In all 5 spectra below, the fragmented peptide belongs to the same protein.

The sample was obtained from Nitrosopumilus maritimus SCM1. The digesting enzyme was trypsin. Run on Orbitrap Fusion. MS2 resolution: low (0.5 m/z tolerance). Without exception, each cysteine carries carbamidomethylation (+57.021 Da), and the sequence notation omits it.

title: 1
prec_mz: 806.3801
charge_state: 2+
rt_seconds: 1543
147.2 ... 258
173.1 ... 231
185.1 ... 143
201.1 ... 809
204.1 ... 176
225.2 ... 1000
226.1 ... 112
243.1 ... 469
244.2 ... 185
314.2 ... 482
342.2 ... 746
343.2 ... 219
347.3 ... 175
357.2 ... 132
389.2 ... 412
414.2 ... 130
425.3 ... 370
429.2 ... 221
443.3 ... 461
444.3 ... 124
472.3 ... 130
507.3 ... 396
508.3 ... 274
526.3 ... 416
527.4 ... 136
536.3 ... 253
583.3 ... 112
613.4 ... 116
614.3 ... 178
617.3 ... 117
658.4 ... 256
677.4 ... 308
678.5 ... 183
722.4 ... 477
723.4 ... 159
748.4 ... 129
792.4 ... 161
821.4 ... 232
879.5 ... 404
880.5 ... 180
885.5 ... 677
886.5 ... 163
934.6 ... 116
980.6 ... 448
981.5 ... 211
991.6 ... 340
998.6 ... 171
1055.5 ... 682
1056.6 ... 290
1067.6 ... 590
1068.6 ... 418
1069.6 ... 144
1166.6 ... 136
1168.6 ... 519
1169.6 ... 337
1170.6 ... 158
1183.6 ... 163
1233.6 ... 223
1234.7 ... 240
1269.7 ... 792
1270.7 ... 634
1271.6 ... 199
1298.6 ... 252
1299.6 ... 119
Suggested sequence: AELDQGLYWM[Oxidation]GQGK (0.99)
Peak assignments:
147.2 y(1)+
204.1 y(2)+
389.2 y(4)+
536.3 y(5)+
722.4 y(6)+
885.5 y(7)+
443.3 y(7)++
998.6 y(8)+
1055.5 y(9)+
1183.6 y(10)+
1298.6 y(11)+
201.1 b(2)+
314.2 b(3)+
429.2 b(4)+
614.3 b(6)+
1166.6 y(10)-NH3+
173.1 a(2)+
723.4 y(6)+ iso1
886.5 y(7)+ iso1
1056.6 y(9)+ iso1
1299.6 y(11)+ iso1

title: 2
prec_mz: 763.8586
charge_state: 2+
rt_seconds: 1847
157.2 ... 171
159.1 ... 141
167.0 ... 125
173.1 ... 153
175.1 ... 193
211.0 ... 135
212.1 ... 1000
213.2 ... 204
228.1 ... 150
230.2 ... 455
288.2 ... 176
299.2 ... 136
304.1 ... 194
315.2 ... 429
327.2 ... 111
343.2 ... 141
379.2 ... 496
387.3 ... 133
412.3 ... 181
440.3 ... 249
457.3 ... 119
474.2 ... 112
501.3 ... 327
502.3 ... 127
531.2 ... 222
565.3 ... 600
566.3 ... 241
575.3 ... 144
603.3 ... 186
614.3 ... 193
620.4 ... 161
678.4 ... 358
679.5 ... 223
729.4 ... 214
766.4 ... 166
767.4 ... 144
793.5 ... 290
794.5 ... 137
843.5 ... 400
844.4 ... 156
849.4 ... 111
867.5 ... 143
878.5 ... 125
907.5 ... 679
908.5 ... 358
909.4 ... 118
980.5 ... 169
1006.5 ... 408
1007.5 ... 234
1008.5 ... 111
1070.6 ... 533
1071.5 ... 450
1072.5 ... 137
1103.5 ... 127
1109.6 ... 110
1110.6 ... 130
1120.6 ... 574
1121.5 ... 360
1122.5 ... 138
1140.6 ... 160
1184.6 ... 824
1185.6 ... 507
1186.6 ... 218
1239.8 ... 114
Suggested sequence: ASALNYNDIWGM[Oxidation]R (0.99)
Peak assignments:
175.1 y(1)+
379.2 y(3)+
565.3 y(4)+
678.4 y(5)+
793.5 y(6)+
907.5 y(7)+
1070.6 y(8)+
1184.6 y(9)+
230.2 b(3)+
343.2 b(4)+
457.3 b(5)+
620.4 b(6)+
849.4 b(8)+
157.2 y(1)-H2O+
304.1 y(2)-H2O+
212.1 b(3)-H2O+
440.3 b(5)-NH3+
603.3 b(6)-NH3+
566.3 y(4)+ iso1
794.5 y(6)+ iso1
908.5 y(7)+ iso1
1071.5 y(8)+ iso1
1185.6 y(9)+ iso1

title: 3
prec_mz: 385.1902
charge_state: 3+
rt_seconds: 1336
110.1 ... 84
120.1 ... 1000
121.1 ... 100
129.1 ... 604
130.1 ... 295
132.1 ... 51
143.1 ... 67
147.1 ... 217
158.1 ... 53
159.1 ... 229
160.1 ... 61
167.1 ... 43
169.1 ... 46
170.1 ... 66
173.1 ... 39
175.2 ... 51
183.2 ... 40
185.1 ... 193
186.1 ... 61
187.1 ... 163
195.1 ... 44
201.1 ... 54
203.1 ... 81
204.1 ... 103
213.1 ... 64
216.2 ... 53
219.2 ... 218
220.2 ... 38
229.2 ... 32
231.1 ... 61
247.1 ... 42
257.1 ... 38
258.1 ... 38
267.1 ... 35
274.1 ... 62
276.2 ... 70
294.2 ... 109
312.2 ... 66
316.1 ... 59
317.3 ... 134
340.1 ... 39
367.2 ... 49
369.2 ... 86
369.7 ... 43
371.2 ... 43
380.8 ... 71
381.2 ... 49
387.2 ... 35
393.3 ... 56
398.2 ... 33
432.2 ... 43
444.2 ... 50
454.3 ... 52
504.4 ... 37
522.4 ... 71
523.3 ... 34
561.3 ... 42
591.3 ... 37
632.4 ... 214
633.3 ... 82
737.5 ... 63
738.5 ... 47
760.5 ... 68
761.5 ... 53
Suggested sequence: DDWSKEVFK (0.99)
Peak assignments:
147.1 y(1)+
294.2 y(2)+
393.3 y(3)+
522.4 y(4)+
737.5 y(6)+
369.2 y(6)++
231.1 b(2)+
632.4 b(5)+
129.1 y(1)-H2O+
203.1 a(2)+
120.1 imm(F)
159.1 imm(W)
633.3 b(5)+ iso1

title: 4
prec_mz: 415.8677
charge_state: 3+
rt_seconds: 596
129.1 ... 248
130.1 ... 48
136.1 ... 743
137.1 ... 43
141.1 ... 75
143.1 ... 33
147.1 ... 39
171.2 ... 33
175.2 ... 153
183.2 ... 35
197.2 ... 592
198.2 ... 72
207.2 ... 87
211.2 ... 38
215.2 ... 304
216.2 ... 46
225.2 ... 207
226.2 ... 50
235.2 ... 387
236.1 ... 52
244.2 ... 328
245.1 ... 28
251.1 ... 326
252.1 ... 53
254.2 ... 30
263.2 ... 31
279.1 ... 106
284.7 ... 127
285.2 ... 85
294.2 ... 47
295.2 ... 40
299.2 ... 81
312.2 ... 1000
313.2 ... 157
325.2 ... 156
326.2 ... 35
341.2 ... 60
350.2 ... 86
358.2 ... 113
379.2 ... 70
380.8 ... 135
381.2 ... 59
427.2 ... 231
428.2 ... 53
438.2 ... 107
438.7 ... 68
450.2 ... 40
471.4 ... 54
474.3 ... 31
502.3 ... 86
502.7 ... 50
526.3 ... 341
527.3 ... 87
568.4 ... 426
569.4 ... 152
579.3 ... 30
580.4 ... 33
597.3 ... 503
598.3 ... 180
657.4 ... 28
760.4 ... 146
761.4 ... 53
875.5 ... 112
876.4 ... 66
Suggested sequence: ELGADYAVDHR (0.99)
Peak assignments:
175.2 y(1)+
312.2 y(2)+
427.2 y(3)+
526.3 y(4)+
597.3 y(5)+
299.2 y(5)++
760.4 y(6)+
380.8 y(6)++
875.5 y(7)+
438.2 y(7)++
502.3 y(9)++
325.2 b(6)++
294.2 y(2)-H2O+
579.3 y(5)-H2O+
580.4 y(5)-NH3+
225.2 b(2)-H2O+
215.2 a(2)+
136.1 imm(Y)
428.2 y(3)+ iso1
527.3 y(4)+ iso1
598.3 y(5)+ iso1
761.4 y(6)+ iso1
876.4 y(7)+ iso1

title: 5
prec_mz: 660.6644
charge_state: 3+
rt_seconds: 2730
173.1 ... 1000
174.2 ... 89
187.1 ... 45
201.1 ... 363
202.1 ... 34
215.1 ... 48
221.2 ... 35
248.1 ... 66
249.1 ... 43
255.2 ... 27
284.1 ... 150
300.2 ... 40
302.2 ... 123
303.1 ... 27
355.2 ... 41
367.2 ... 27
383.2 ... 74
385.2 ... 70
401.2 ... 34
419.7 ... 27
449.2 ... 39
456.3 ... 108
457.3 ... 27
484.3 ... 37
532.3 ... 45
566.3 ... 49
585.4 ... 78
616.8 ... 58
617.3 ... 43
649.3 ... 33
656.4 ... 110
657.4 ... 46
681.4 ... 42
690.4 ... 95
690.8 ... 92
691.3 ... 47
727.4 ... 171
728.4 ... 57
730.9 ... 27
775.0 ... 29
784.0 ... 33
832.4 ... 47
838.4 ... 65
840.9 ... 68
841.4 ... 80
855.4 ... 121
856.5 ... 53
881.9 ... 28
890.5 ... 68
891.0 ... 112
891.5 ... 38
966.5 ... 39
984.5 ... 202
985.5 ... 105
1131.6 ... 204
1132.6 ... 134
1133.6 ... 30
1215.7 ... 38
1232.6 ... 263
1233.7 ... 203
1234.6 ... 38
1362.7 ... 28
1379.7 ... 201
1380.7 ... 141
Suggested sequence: SIVDSVFTFEQAAEAHTK (0.99)
Peak assignments:
248.1 y(2)+
385.2 y(3)+
456.3 y(4)+
585.4 y(5)+
656.4 y(6)+
727.4 y(7)+
855.4 y(8)+
984.5 y(9)+
1131.6 y(10)+
566.3 y(10)++
1232.6 y(11)+
616.8 y(11)++
1379.7 y(12)+
690.4 y(12)++
840.9 y(15)++
890.5 y(16)++
201.1 b(2)+
300.2 b(3)+
367.2 y(3)-H2O+
838.4 y(8)-NH3+
966.5 y(9)-H2O+
1362.7 y(12)-NH3+
681.4 y(12)-H2O++
730.9 y(13)-H2O++
173.1 a(2)+
457.3 y(4)+ iso1
657.4 y(6)+ iso1
728.4 y(7)+ iso1
856.5 y(8)+ iso1
985.5 y(9)+ iso1
1132.6 y(10)+ iso1
1233.7 y(11)+ iso1
1380.7 y(12)+ iso1

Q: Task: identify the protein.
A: Alcohol dehydrogenase zinc-binding domain protein (Nmar_1622, A9A640).

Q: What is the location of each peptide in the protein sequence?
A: ASALNYNDIWGMR (40-52), ELGADYAVDHR (214-224), DDWSKEVFK (226-234), AELDQGLYWMGQGK (308-321), SIVDSVFTFEQAAEAHTK (324-341).

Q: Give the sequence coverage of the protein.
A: Of 358 residues, they cover 65 (18%).